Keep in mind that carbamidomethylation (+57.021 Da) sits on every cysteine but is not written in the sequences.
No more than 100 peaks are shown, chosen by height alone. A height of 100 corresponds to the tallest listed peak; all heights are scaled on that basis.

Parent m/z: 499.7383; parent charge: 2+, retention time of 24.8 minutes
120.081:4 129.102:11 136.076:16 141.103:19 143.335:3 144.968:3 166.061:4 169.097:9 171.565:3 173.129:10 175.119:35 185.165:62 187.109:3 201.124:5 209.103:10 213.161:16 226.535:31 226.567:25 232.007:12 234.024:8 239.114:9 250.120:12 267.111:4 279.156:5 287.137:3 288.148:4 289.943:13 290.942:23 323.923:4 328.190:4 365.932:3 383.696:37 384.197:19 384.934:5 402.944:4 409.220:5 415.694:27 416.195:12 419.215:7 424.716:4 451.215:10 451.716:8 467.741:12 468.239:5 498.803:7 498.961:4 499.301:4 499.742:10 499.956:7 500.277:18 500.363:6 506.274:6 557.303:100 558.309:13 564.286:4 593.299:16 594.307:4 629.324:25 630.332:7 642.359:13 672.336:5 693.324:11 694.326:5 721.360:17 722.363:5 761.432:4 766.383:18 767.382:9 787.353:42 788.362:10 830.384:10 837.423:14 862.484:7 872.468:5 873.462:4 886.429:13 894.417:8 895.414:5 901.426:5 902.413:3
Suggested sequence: NYQSPSFR, probability 90%
Modifications: none | Elemental formula: C44H63N13O14 | Intensity explained: 14% | Cleavages seen: 5 of 7 | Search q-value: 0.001 | Stretches of unproven order: N1-Y2, S6-F7
Annotated peaks: 120.081: imm(F); 136.076: imm(Y); 175.119: y1; 250.120: a2; 288.148: y5-H2O(2+); 409.220: y3; 499.742: p(2+); 506.274: y4; 593.299: y5; 594.307: y5 13C; 721.360: y6; 722.363: y6 13C
Likely co-fragmented peptide: LVDDPAVDR (2+, m/z 500.26): 213.161: b2; 557.303: y5; 672.336: y6; 787.353: y7; 886.429: y8

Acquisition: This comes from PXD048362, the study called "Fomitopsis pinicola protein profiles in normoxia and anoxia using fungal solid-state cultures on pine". Taxonomy: Fomitopsis pinicola. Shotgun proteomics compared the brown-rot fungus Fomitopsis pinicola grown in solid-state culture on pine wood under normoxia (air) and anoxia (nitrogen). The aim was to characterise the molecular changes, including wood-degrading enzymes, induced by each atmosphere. Proteins were digested with trypsin. Run on Orbitrap Exploris 480.